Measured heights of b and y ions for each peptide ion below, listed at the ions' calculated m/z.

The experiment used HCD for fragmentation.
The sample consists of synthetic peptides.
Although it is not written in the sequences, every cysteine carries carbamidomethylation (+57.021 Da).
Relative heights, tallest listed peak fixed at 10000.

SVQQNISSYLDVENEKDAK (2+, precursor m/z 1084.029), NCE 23
<pre>
147.1128  612 (y1)
187.1077  793 (b2)
218.1499  10000 (y2)
315.1663  2241 (b3)
333.1768  2296 (y3)
443.2249  1829 (b4)
461.2718  2549 (y4)
557.2678  3735 (b5)
590.3144  649 (y5)
670.3519  8452 (b6)
704.3574  3259 (y6)
757.3839  1707 (b7)
833.4000  4746 (y7)
844.4159  859 (b8)
862.9205  549 (y15++)
926.9498  2881 (y16++)
932.4683  8955 (y8)
975.4580  993 (b17++)
990.9791  7314 (y17++)
1007.4792  870 (b9)
1047.4952  5522 (y9)
1120.5634  987 (b10)
1160.5793  3750 (y10)
1235.5902  4004 (b11)
1323.6427  837 (y11)
1410.6747  1989 (y12)
1497.7068  6948 (y13)
</pre>

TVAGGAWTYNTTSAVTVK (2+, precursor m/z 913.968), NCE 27
<pre>
147.1128  921 (y1)
201.1234  3184 (b2)
246.1812  355 (y2)
272.1605  771 (b3)
329.1819  334 (b4)
347.2289  2800 (y3)
386.2034  290 (b5)
446.2973  1295 (y4)
457.2405  1484 (b6)
517.3344  368 (y5)
604.3665  878 (y6)
643.3198  1250 (b7)
685.8512  1272 (y12++)
705.4141  1588 (y7)
744.3675  683 (b8)
778.3912  269 (y15++)
806.4618  1458 (y8)
813.9097  3289 (y16++)
907.4308  278 (b9)
920.5048  4509 (y9)
1083.5681  6631 (y10)
1184.6157  10000 (y11)
1370.6951  9297 (y12)
1381.6383  257 (b14)
1441.7322  1957 (y13)
1498.7537  1530 (y14)
1555.7751  2196 (y15)
1626.8123  2045 (y16)
</pre>

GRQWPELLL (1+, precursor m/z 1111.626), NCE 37
<pre>
214.1299  10000 (b2)
245.1860  1613 (y2)
342.1884  7085 (b3)
528.2678  3257 (b4)
584.3654  3171 (y5)
754.3631  7100 (b6)
867.4471  2515 (b7)
980.5312  1746 (b8)
</pre>

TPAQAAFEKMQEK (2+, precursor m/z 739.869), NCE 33
<pre>
147.1128  3213 (y1)
199.1077  6108 (b2)
270.1448  5225 (b3)
276.1554  1879 (y2)
398.2034  5283 (b4)
404.2140  1674 (y3)
469.2405  2343 (b5)
470.2339  494 (y7++)
535.2545  3948 (y4)
538.2657  421 (b10++)
540.2776  1661 (b6)
602.2950  796 (b11++)
605.3002  2075 (y10++)
640.8188  3572 (y11++)
663.3494  3872 (y5)
687.3461  1081 (b7)
689.3452  9131 (y12++)
792.3920  3450 (y6)
816.3887  1455 (b8)
939.4604  6938 (y7)
944.4836  498 (b9)
1010.4976  7476 (y8)
1075.5240  1135 (b10)
1081.5347  10000 (y9)
1203.5826  754 (b11)
1209.5933  2761 (y10)
1280.6304  3674 (y11)
1332.6252  669 (b12)
</pre>

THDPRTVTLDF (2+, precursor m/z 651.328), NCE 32
<pre>
166.0863  2097 (y1)
239.1139  5664 (b2)
281.1132  1827 (y2)
354.1408  3318 (b3)
354.6748  120 (b6++)
394.1973  83 (y3)
404.2090  538 (b7++)
454.7329  1144 (b8++)
511.2749  546 (b9++)
568.7884  1741 (b10++)
600.8040  884 (y10++)
607.2947  136 (b5)
708.3423  207 (b6)
807.4108  649 (b7)
851.4622  118 (y7)
908.4584  940 (b8)
948.5149  10000 (y8)
1021.5425  586 (b9)
1063.5419  1121 (y9)
1136.5695  783 (b10)
</pre>

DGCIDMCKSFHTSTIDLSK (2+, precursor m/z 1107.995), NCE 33
<pre>
234.1448  2920 (y2)
333.0863  10000 (b3)
347.2289  4753 (y3)
462.2558  5776 (y4)
561.1973  2209 (b5)
763.4196  2949 (y7)
864.4673  5776 (y8)
877.3707  2600 (b15++)
934.8842  2323 (b16++)
1001.5262  2001 (y9)
1050.4816  3074 (y18++)
1235.6266  2974 (y11)
</pre>

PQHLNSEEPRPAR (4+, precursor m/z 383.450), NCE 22
<pre>
175.1190  86 (y1)
182.0924  150 (b3++)
226.1186  132 (b2)
238.6344  189 (b4++)
295.6559  905 (b5++)
298.6850  10000 (y5++)
314.4982  86 (y8+++)
339.1719  207 (b6++)
343.2088  245 (y3)
352.5125  27 (y9+++)
363.1775  1418 (b3)
390.2072  349 (y10+++)
396.8634  91 (b10+++)
403.6932  806 (b7++)
427.7276  361 (y7++)
435.8935  143 (y11+++)
468.2145  1935 (b8++)
471.2436  2620 (y8++)
476.2616  282 (b4)
478.5797  313 (y12+++)
528.2651  2588 (y9++)
584.8071  343 (y10++)
590.3045  301 (b5)
677.3365  97 (b6)
806.3792  323 (b7)
</pre>

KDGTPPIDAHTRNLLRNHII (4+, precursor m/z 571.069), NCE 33
<pre>
132.1019  1237 (y1)
244.1292  1361 (b2)
245.1860  905 (y2)
250.1292  479 (b5++)
298.6556  379 (b6++)
301.1506  200 (b3)
355.1976  442 (b7++)
402.1983  1614 (b4)
486.6198  1312 (y12+++)
499.2511  2130 (b5)
524.9621  366 (y13+++)
595.0077  1818 (y15+++)
596.3038  278 (b6)
625.3780  703 (y10++)
627.3586  10000 (y16+++)
634.0098  482 (b17+++)
679.6961  6465 (b18+++)
693.9075  1192 (y11++)
717.3907  728 (b19+++)
718.3906  305 (y19+++)
729.4260  2905 (y12++)
786.9395  4578 (y13++)
824.4149  840 (b8)
843.4815  2074 (y14++)
892.0079  5317 (y15++)
940.5343  3074 (y16++)
</pre>

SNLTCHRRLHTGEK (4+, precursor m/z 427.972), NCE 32
<pre>
147.1128  7305 (y1)
202.0822  5894 (b2)
276.1554  699 (y2)
315.1663  577 (b3)
333.1768  1340 (y3)
425.8878  375 (b10+++)
431.8913  2527 (y10+++)
434.2245  1221 (y4)
459.5703  884 (b11+++)
465.5739  6797 (y11+++)
503.2685  10000 (y12+++)
541.2828  1937 (y13+++)
567.3180  877 (y9++)
571.2834  390 (y5)
647.3333  1035 (y10++)
684.3675  558 (y6)
688.8519  664 (b11++)
697.8571  3142 (y11++)
717.3625  323 (b12++)
754.3992  550 (y12++)
</pre>

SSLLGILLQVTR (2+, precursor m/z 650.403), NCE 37
<pre>
175.0713  776 (b2)
175.1190  1661 (y1)
276.1666  574 (y2)
288.1554  1310 (b3)
375.2350  1014 (y3)
503.2936  1111 (y4)
616.3777  2688 (y5)
729.4617  5166 (y6)
842.5458  1700 (y7)
899.5673  10000 (y8)
1012.6514  2981 (y9)
</pre>